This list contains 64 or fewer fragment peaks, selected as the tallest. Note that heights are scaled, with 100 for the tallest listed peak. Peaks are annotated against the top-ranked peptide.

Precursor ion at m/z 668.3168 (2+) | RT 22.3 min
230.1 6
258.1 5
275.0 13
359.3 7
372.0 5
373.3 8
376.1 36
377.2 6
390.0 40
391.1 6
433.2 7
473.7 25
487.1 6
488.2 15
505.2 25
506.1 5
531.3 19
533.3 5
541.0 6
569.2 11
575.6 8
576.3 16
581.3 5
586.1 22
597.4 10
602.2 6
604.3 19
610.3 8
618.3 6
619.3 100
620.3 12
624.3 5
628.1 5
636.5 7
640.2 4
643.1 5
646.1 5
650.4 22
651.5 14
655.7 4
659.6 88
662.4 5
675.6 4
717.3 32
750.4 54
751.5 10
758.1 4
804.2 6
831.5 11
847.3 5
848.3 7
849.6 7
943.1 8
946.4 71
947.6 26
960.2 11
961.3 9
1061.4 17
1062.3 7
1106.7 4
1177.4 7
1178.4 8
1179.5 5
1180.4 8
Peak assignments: 376.1: y1 +K[TMT6plex], 505.2: y2 +E, 619.3: y3 +N, 750.4: y4 +M, 946.4: y6 +PV, 473.7: y6(2+), 1061.4: y7 +D, 531.3: y7(2+), 275.0: b2 +C[Carbamidomethyl]N, 390.0: b3 +D, 487.1: b4 +P, 586.1: b5 +V, 717.3: b6 +M, 960.2: b8 +NE, 488.2: y2-17, 602.2: y3-17, 372.0: b3-18, 943.1: b8-17, 659.6: precursor-18(2+), 377.2: y1 13C, 391.1: b3 13C, 506.1: y2 13C, 620.3: y3 13C, 751.5: y4 13C, 961.3: b8 13C, 1062.3: y7 13C
Rank 1: C[Carbamidomethyl]NDPVMNEK[TMT6plex]
Certainty: 99%
Molecular formula: C51[13C]4H91N14[15N]O19S2; Calculated monoisotopic mass: 1334.6162 Da; Precursor mass error: +2.2 ppm; Bonds covered: 7 of 8

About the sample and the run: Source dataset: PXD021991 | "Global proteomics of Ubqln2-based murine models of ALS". Species listed for the study: Homo sapiens and Mus musculus. The proteins underwent trypsin digestion. Fragmentation was done with CID. Expect fragment mass errors of up to 0.5 m/z.